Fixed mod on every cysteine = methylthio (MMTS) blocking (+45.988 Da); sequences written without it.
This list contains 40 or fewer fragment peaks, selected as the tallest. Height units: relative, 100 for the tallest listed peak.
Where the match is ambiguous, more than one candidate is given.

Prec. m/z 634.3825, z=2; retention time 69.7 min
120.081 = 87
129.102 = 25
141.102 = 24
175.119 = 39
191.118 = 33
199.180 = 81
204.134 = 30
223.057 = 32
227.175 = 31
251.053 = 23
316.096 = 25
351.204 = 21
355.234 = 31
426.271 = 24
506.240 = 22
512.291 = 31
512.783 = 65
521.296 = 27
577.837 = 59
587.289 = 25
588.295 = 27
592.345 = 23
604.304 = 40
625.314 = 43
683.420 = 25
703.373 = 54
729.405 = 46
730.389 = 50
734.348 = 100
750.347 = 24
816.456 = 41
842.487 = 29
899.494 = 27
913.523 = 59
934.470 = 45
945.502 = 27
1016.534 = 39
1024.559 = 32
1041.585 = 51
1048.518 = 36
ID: ILQALHLQFGK
Assignment confidence: 99%
Could also be: none in contention
Modified residues: none | Share of listed intensity explained: 46% | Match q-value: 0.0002 | Neutral mass: 1266.750 Da | Residues whose order the peaks leave open: L7-Q8, G10-K11
Matched peaks:
120.081 = 87 <immonium F>
129.102 = 25 <y1-H2O>
141.102 = 24 <unassigned>
175.119 = 39 <unassigned>
191.118 = 33 <unassigned>
199.180 = 81 <a2>
204.134 = 30 <y2>
223.057 = 32 <unassigned>
227.175 = 31 <b2>
251.053 = 23 <unassigned>
316.096 = 25 <unassigned>
351.204 = 21 <y3>
355.234 = 31 <b3>
426.271 = 24 <b4>
506.240 = 22 <unassigned>
512.291 = 31 <unassigned>
512.783 = 65 <y9-NH3++>
521.296 = 27 <y9++>
577.837 = 59 <y10++>
587.289 = 25 <unassigned>
588.295 = 27 <unassigned>
592.345 = 23 <y5>
604.304 = 40 <unassigned>
625.314 = 43 <unassigned>
683.420 = 25 <unassigned>
703.373 = 54 <unassigned>
729.405 = 46 <y6>
730.389 = 50 <unassigned>
734.348 = 100 <unassigned>
750.347 = 24 <unassigned>
816.456 = 41 <unassigned>
842.487 = 29 <y7>
899.494 = 27 <unassigned>
913.523 = 59 <y8>
934.470 = 45 <unassigned>
945.502 = 27 <unassigned>
1016.534 = 39 <unassigned>
1024.559 = 32 <y9-NH3>
1041.585 = 51 <y9>
1048.518 = 36 <unassigned>

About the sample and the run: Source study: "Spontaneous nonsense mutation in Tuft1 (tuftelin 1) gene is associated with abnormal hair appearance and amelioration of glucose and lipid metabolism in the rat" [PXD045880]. Sampled organism(s): Rattus norvegicus. Experimental condition: strain: BXH6 recombinant inbred; material: liver; genotype: wild type. The peptides come from proteins digested with trypsin. Acquired on Orbitrap Exploris 480 with HCD.